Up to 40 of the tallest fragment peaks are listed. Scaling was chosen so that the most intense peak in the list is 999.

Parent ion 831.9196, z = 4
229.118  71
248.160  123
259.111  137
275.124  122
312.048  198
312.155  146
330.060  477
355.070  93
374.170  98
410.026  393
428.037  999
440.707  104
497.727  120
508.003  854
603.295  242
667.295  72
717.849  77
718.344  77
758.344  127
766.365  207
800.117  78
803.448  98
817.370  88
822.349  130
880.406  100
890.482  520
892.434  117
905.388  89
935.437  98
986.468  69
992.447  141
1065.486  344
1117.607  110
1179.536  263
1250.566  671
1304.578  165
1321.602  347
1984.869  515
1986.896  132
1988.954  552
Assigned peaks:
  248.160 y2
  803.448 y7
  890.482 y8
  1117.607 y10
  275.124 b2
  667.295 b5
  766.365 b6
  880.406 b7
  440.707 b7++
  497.727 b8++
  1065.486 b9
  1179.536 b10
  1250.566 b11
  1321.602 b12
  717.849 b13++
  1304.578 b12-NH3
  817.370 b15-NH3++
  986.468 b18-H2O++
  374.170 int. PEF
  718.344 b13++ M+1
Peptide candidates: {"HHQTYVNNANAALESLPEFANLSAEELITK": "highly likely"}
Chemical formula: C146H226N40O49 | Mass error: +2.1 ppm | Explained intensity: 40% | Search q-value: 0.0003 | Neutral mass: 3323.649 Da | Residues the ladder does not order: Q3-Y5, E14-A20, N21-L22, A24-I28, T29-K30

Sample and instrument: The proteins had been digested by trypsin.